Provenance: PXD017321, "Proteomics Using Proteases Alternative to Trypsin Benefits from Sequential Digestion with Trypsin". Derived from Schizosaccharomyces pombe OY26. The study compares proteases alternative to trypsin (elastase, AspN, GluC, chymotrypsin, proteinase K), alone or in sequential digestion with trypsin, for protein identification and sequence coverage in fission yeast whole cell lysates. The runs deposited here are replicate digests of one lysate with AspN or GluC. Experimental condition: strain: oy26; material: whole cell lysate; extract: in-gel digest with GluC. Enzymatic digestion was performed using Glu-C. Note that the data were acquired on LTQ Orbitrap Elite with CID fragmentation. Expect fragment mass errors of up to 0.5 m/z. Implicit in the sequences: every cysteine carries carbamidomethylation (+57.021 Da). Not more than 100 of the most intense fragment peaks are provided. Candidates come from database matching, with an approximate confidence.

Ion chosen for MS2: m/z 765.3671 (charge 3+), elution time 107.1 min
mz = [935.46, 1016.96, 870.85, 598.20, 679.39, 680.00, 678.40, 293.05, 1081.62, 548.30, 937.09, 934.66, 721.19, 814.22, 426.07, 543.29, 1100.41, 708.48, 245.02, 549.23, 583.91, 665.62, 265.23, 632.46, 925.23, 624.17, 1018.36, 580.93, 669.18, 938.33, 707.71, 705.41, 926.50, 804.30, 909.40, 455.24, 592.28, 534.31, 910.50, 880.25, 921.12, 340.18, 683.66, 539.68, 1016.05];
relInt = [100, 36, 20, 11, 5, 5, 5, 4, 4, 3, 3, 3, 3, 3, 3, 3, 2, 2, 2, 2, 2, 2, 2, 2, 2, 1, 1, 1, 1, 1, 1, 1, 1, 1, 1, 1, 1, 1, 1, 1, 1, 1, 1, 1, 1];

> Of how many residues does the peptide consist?
A total of 19 residues.

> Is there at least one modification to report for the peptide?
The answer is no.

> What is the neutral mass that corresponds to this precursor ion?
Subtract 1.00728 from the m/z and multiply the result by 3: 2293.079 Da.

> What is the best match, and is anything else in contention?
ARLNHIGFWVYGDPLEYED
Conf.: very high, 99%

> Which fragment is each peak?
245.02 y2-18, 426.07 y3, 548.30 b9^2, 598.20 b10^2, 679.39 b11^2, 721.19 b18^3, 814.22 b14^2, 870.85 b15^2, 935.46 b16^2, 1016.96 b17^2, 1100.41 y9

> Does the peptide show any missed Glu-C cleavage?
missed=2; after E16 and E18.